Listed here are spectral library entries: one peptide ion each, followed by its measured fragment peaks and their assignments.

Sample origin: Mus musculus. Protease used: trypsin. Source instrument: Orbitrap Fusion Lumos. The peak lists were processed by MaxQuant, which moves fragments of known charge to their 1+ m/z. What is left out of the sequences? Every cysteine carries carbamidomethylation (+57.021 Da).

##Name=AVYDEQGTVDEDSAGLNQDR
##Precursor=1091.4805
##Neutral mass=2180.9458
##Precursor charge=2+
MZ | rel. int. | annotation
---: | ---: | ---:
171.112 | 8 | b2
175.119 | 15 | y1
178.053 | 6 | 
178.285 | 6 | 
240.098 | 5 | internal EQ-H2O
245.077 | 7 | internal DE
258.109 | 4 | internal EQ
279.098 | 14 | internal YD
290.146 | 6 | y2
316.113 | 5 | 
373.138 | 4 | internal DEQ
380.153 | 5 | 
408.142 | 15 | internal YDE
418.205 | 8 | y3
449.204 | 5 | b4
479.174 | 8 | 
532.247 | 22 | y4
536.200 | 11 | internal YDEQ
543.317 | 4 | 
578.245 | 5 | b5
702.354 | 30 | y6
751.393 | 4 | 
773.391 | 13 | y7
846.365 | 5 | b8-H2O
860.422 | 47 | y8
975.450 | 27 | y9
1086.475 | 11 | y10-H2O
1104.490 | 38 | y10
1202.507 | 8 | 
1219.518 | 100 | y11
1219.832 | 5 | 
1318.583 | 49 | y12
1419.632 | 27 | y13
1458.634 | 18 | y14-H2O
1476.657 | 94 | y14
1478.651 | 14 | 
1586.693 | 5 | y15-H2O
1587.682 | 25 | y15-NH3
1604.716 | 14 | y15
1849.790 | 8 | 
Probability correct: 0.99

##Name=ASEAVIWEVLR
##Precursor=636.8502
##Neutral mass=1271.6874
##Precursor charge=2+
MZ | rel. int. | annotation
---: | ---: | ---:
120.081 | 21 | 
127.087 | 16 | 
131.081 | 13 | a2
141.066 | 13 | b2-H2O
155.081 | 11 | 
159.076 | 20 | b2
169.133 | 11 | 
175.119 | 14 | y1
197.129 | 12 | 
199.180 | 25 | 
234.145 | 14 | 
252.135 | 14 | 
267.116 | 25 | 
270.108 | 26 | b3-H2O
288.119 | 21 | b3
305.183 | 17 | 
359.158 | 25 | b4
376.219 | 25 | 
413.200 | 12 | 
475.289 | 19 | 
479.756 | 15 | 
510.253 | 11 | 
516.313 | 12 | y4
546.326 | 39 | 
623.339 | 17 | 
702.395 | 56 | y5
725.360 | 16 | 
736.425 | 12 | 
767.402 | 12 | 
777.390 | 15 | 
798.936 | 21 | 
815.477 | 100 | y6
838.441 | 11 | 
847.465 | 33 | 
857.456 | 29 | 
914.544 | 44 | y7
958.502 | 71 | 
985.582 | 29 | y8
1071.588 | 28 | 
1184.672 | 10 | 
Probability correct: 0.99

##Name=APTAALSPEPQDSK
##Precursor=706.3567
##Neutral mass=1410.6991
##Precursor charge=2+
MZ | rel. int. | annotation
---: | ---: | ---:
141.102 | 12 | a2
169.097 | 17 | b2
178.285 | 10 | 
181.097 | 6 | internal PT-H2O
199.107 | 10 | internal PT
226.118 | 14 | internal PQ
234.145 | 9 | y2
252.134 | 18 | b3-H2O
270.145 | 24 | b3
313.188 | 9 | a4
323.172 | 11 | b4-H2O
341.144 | 11 | internal PQD
341.183 | 33 | b4
349.173 | 9 | y3
384.224 | 13 | a5
394.210 | 9 | b5-H2O
412.219 | 21 | b5
454.266 | 8 | internal PTAAL
497.310 | 10 | a6
525.303 | 11 | b6
556.274 | 7 | y5-H2O
567.239 | 7 | internal PEPQD
574.284 | 100 | y5
594.326 | 7 | b7-H2O
612.337 | 6 | b7
613.308 | 6 | y12-H2O++
654.274 | 7 | internal PEPQDS
749.469 | 16 | 
800.380 | 91 | y7
869.402 | 7 | y8-H2O
887.412 | 93 | y8
913.500 | 11 | 
959.561 | 9 | 
1000.496 | 50 | y9
1071.532 | 36 | y10
1124.509 | 7 | 
1142.569 | 28 | y11
1212.648 | 9 | 
1243.616 | 21 | y12
1393.709 | 7 | 
Probability correct: 0.99